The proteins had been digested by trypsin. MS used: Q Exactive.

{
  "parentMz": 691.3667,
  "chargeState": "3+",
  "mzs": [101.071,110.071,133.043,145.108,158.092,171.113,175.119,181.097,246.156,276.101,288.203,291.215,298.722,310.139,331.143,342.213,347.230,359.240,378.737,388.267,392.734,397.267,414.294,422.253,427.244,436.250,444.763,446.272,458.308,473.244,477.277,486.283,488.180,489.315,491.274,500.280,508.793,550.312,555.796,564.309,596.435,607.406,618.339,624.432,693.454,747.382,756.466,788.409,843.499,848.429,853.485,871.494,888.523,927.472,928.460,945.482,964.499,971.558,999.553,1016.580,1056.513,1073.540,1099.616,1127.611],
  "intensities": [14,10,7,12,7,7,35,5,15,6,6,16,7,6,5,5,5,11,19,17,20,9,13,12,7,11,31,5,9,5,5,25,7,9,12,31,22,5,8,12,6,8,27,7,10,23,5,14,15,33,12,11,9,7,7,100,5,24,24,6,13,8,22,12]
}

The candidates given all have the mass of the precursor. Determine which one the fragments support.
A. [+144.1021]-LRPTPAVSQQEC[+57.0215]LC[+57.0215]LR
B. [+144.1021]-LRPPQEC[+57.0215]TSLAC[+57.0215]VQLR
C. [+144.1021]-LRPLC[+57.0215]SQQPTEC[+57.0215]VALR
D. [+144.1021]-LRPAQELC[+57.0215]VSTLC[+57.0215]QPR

Choice C ([+144.1021]-LRPLC[+57.0215]SQQPTEC[+57.0215]VALR).

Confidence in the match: 99%
Interpreted peaks: 101.071 (imm(Q)), 133.043 (imm(C(cam))), 145.108 (whole tag), 158.092 (y1-NH3), 171.113 (int(VA)), 175.119 (y1), 288.203 (y2), 331.143 (int(C[+57.0215]VA)), 342.213 (y3-NH3), 359.240 (y3), 392.734 (b5^2+), 397.267 (b2-NH3), 414.294 (b2), 427.244 (b6-H2O^2+), 436.250 (b6^2+), 458.308 (y4), 473.244 (y8^2+), 488.180 (int(PTEC[+57.0215])), 491.274 (b7-H2O^2+), 500.280 (b7^2+), 555.796 (b8-NH3^2+), 564.309 (b8^2+), 596.435 (a4), 607.406 (b4-NH3), 618.339 (y5), 624.432 (b4), 747.382 (y6), 843.499 (a6), 848.429 (y7), 853.485 (b6-H2O), 871.494 (b6), 927.472 (y8-H2O), 928.460 (y8-NH3), 945.482 (y8), 971.558 (a7), 999.553 (b7), 1056.513 (y9-NH3), 1073.540 (y9), 1099.616 (a8), 1127.611 (b8)